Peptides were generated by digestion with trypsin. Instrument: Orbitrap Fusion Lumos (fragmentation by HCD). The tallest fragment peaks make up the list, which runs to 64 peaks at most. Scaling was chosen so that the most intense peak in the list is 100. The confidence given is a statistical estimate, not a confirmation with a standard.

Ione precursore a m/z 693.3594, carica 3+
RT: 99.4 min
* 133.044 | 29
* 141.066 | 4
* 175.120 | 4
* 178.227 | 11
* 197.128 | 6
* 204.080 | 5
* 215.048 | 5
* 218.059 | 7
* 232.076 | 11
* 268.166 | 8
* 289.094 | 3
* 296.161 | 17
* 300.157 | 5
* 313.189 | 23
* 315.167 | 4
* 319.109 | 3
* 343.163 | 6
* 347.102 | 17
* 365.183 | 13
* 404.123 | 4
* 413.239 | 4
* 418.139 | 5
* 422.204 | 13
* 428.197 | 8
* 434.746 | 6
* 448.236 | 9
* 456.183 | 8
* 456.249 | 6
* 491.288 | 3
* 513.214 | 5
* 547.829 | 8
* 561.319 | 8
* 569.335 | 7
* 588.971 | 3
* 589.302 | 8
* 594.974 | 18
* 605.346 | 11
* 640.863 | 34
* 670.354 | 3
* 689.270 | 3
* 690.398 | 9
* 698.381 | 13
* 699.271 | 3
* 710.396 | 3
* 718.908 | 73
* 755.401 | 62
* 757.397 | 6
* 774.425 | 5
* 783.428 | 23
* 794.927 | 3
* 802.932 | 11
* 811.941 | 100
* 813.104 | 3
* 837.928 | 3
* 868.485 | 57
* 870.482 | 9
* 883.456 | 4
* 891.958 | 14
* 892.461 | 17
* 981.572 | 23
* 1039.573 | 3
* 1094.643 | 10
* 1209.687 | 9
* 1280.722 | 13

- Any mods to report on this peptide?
  Yes, the peptide is modified: cyclisation to pyroglutamate on the N-terminus, carbamidomethylation on C4 and carbamidomethylation on C17.

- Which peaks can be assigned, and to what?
  133.044  Imm-C(cam)
175.120  y1
197.128  a2
204.080  int(AC(+57.02)-CO)
218.059  int(C(+57.02)G)
232.076  int(AC(+57.02))
268.166  a3
296.161  b3
300.157  int(ADL)
343.163  int(GEGV)
347.102  int(C(+57.02)GE)
404.123  int(C(+57.02)GEG)
413.239  int(ADLI)
418.139  int(AC(+57.02)GE)
434.746  y7²⁺
448.236  y3
491.288  y8²⁺
513.214  b5
547.829  y9²⁺
561.319  y4
594.974  y16³⁺
605.346  y10²⁺
640.863  y11²⁺
690.398  y12²⁺
698.381  y5
699.271  b7
710.396  y13-NH3²⁺
718.908  y13²⁺
755.401  y6
774.425  y14-H2O²⁺
783.428  y14²⁺
802.932  y15-H2O²⁺
811.941  y15²⁺
868.485  y7
891.958  y16²⁺
892.461  y16²⁺ isotope
981.572  y8
1094.643  y9
1209.687  y10
1280.722  y11

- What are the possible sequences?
  (-17.03)-QLAC(+57.02)GEGVADLIIGHLC(+57.02)IR (0.99)